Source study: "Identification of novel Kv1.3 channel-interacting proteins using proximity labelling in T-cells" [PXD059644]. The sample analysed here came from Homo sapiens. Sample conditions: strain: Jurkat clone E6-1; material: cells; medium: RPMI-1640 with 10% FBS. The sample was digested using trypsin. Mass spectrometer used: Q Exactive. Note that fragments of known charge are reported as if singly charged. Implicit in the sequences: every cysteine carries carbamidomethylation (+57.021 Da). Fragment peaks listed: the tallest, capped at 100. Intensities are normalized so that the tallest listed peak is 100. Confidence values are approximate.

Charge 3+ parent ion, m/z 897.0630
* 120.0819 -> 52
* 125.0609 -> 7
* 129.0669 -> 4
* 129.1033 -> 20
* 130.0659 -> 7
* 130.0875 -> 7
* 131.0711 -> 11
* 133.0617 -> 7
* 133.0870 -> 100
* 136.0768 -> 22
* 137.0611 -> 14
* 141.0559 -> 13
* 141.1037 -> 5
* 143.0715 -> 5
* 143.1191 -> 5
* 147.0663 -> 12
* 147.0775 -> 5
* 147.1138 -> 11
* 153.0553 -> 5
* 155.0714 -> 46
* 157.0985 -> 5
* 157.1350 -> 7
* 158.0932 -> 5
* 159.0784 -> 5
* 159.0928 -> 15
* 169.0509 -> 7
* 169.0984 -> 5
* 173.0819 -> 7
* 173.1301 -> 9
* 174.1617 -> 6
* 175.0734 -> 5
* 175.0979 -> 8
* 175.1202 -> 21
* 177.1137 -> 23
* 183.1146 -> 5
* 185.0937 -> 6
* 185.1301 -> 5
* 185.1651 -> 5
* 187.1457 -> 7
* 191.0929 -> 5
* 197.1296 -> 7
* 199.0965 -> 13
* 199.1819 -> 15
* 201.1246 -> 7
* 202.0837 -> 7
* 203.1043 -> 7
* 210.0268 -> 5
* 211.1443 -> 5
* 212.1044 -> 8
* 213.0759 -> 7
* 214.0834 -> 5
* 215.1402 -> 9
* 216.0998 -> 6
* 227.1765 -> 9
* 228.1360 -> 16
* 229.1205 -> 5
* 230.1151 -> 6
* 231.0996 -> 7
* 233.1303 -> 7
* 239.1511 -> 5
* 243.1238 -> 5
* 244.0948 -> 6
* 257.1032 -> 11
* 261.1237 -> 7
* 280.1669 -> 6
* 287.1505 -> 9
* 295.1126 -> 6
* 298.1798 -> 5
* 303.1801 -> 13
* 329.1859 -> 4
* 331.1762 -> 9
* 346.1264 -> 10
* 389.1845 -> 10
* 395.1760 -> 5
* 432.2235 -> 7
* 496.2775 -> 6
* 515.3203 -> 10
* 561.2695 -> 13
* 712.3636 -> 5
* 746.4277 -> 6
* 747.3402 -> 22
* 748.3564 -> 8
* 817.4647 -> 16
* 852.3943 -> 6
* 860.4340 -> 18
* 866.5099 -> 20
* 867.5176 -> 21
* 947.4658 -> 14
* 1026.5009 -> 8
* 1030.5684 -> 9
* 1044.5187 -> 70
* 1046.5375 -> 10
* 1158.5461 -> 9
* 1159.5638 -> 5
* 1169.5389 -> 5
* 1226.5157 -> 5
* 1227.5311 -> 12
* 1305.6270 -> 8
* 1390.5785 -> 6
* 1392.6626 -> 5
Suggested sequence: TEDVM(+15.99)FISDNESFNPSLWEEQR
Match probability: 0.99
Competing matches: none
Theoretical neutral mass: 2688.1650 Da
Backbone bonds with an ion: 13 of 21
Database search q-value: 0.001
Organism: Homo sapiens
Measured neutral mass: 2688.167 Da
Fragment ions:
y1 175.1202
y2 303.1801
y3 432.2235
y4 561.2695
y5 747.3402
y6 860.4340
y7 947.4658
y8 1044.5187
y10 1305.6270
y11 1392.6626
b2 231.0996
b3 346.1264
b7 852.3943
y1-NH3 158.0932
y8-H2O 1026.5009
a2 203.1043
internal-PSL-H2O 280.1669
internal-PSL 298.1798
imm. F 120.0819
imm. W 159.0928